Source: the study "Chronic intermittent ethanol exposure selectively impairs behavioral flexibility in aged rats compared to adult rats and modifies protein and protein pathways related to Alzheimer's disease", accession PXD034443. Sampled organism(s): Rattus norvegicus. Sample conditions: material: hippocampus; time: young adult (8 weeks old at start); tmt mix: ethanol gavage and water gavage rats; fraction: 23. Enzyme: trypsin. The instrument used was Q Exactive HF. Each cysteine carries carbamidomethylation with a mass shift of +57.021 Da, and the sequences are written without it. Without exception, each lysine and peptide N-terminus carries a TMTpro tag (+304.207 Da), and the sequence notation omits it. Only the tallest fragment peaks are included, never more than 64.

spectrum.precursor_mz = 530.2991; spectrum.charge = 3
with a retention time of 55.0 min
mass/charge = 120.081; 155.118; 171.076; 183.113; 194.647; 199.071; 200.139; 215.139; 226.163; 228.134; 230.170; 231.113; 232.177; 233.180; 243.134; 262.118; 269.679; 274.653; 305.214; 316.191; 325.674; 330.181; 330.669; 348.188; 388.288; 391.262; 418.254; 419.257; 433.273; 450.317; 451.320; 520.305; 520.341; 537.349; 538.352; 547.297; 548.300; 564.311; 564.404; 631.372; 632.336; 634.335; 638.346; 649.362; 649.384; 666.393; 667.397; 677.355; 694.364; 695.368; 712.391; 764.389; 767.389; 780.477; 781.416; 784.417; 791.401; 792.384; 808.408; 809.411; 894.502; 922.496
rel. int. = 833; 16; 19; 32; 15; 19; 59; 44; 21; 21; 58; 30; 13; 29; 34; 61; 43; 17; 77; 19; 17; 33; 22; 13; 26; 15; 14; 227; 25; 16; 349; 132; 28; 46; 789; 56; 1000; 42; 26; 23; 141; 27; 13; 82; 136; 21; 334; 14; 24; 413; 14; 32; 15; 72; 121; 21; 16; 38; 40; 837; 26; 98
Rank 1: NEFNLESK
Conf.: 0.99
PTMs: only the fixed ones; Monoisotopic mass: 1587.8754 Da; Precursor error: +0.1 ppm; Intensity explained: 85%; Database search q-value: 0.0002; Neutral mass: 1587.875 Da; Residues the ladder does not order: none
Fragment annotation: 451.32 y1, 226.16 y1²⁺, 538.35 y2, 269.68 y2²⁺, 667.40 y3, 780.48 y4, 419.26 b1, 548.30 b2, 695.37 b3, 809.41 b4, 922.50 b5, 520.34 y2-H2O, 649.38 y3-H2O, 677.36 b3-H2O, 791.40 b4-H2O, 792.38 b4-NH3, 391.26 a1, 520.31 a2, 781.42 a4, 894.50 a5, 200.14 int(NL-CO), 215.14 int(LE-CO), 228.13 int(NL), 243.13 int(LE), 262.12 int(FN), 120.08 immonium F, 305.21 whole tag